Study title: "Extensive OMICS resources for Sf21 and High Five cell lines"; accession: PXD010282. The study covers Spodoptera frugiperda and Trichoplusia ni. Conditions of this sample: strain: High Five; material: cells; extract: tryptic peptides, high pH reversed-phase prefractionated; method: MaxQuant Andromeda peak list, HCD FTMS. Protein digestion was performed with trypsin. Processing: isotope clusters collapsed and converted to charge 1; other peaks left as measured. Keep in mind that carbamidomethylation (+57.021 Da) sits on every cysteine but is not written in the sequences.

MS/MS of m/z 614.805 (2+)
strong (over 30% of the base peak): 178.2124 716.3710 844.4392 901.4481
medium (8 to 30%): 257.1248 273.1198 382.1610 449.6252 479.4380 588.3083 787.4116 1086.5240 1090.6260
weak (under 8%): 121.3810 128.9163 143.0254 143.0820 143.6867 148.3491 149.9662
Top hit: AAGGAGGAGAADLNR
Probability: 99%
Next best: n/a
Modified residues: none
Formula: C48H81N19O19
Intensity explained: 60%
Cleavages seen: 7 of 14
Peak annotations: 143.08: b2, 257.12: b4, 588.31: y5, 716.37: y7, 787.41: y8, 844.44: y9, 901.45: y10, 1086.52: y13